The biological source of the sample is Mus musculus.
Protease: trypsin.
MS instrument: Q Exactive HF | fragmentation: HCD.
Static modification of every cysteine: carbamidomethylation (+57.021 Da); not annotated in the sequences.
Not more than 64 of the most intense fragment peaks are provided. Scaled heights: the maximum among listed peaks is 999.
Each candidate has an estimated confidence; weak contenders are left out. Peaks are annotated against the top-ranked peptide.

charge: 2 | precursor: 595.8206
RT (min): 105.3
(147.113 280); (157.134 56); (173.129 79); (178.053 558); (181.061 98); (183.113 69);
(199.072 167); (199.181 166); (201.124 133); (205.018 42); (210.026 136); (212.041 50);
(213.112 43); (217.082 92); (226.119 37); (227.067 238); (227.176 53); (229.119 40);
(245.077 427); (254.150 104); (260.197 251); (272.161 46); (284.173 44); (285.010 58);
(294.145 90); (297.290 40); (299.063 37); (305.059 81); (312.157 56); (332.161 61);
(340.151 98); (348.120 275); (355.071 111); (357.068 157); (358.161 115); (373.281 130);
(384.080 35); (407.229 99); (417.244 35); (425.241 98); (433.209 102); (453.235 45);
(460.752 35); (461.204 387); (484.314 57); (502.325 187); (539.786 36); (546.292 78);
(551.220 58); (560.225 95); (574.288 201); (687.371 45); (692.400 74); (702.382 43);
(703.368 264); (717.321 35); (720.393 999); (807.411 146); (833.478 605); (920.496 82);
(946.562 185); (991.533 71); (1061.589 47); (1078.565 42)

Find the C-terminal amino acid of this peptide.
Lysine [K].

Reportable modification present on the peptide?
Yes. What should be reported: dioxidation on W5.

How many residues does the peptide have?
Number of residues: 9.

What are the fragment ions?
y1 +K 147.113
y2 +L 260.197
y3 +I 373.281
y4 +E 502.325
y5 +W(+31.99) 720.393
y6 +I 833.478
y6(2+) 417.244
y7 +L 946.562
y8 +D 1061.589
b2 +ED 245.077
b3 +L 358.161
y4-H2O 484.314
y5-H2O 702.382
y5-NH3 703.368
b2-H2O 227.067
b3-H2O 340.151
b4-H2O 453.235
a2 217.082
int(LI-CO) 199.181
int(DL-CO) 201.124
int(LI) 227.176
int(DL) 229.119
int(IW(+31.99)) 332.161
int(W(+31.99)E) 348.120
int(IW(+31.99)E) 461.204
int(LIW(+31.99)E) 574.288

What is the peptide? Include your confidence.
EDLIW(+31.99)EILK
Certainty: probable

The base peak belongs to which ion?
m/z 720.393 is identified as y5, representing the last 5 residues (WEILK), charge 1+.

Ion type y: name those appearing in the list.
y1, y2, y3, y4, y5, y6, y7 and y8.

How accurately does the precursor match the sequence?
The error is +3.0 ppm, given a calculated m/z of 595.8188.